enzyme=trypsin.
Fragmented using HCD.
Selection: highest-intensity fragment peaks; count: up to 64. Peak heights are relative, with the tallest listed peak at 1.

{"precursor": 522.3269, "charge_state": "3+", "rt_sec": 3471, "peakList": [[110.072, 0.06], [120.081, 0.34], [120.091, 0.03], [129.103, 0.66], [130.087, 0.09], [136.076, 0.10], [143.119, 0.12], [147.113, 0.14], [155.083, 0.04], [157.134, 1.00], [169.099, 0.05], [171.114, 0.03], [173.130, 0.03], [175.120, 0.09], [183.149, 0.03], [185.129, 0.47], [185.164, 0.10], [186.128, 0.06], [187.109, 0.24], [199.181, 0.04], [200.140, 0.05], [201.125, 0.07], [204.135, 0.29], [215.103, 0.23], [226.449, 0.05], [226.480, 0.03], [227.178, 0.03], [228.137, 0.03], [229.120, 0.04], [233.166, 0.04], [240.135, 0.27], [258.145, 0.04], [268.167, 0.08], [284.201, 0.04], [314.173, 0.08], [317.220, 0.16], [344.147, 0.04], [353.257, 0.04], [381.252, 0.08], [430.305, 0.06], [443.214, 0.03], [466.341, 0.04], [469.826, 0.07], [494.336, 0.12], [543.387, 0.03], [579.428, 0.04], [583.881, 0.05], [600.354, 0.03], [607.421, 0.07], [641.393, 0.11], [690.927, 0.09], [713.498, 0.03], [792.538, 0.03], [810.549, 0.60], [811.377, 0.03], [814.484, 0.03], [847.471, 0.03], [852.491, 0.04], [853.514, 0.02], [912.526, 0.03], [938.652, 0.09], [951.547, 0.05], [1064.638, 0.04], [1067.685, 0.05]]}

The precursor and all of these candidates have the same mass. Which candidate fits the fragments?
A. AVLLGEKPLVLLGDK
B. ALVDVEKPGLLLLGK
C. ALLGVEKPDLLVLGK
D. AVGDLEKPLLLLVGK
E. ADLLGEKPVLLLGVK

Pick B, ALVDVEKPGLLLLGK. Series b and y, matched ions: 4 for A, 16 for B, 5 for C, 4 for D and 1 for E.

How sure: 99%
Peak annotations: y1 147.113, y2 204.135, y3 317.220, y4 430.305, y5 543.387, y7 713.498, y8 810.549, y9 938.652, y9^2 469.826, y10 1067.685, y11^2 583.881, y12^2 641.393, y13^2 690.927, b2 185.129, b3 284.201, b8 852.491, y1-H2O 129.103, y1-NH3 130.087, y2-NH3 187.109, a2 157.134, int(GL-CO) 143.119, int(PG) 155.083, int(GL) 171.114, int(LL-CO) 199.181, int(VE-CO) 201.125, int(VD) 215.103, int(LL) 227.178, int(VE) 229.120, int(EK-H2O) 240.135, int(EK) 258.145, int(PGL) 268.167, int(VDV) 314.173, int(DVE) 344.147, int(PGLL) 381.252, int(VDVE) 443.214, int(PGLLL) 494.336, int(PGLLLL) 607.421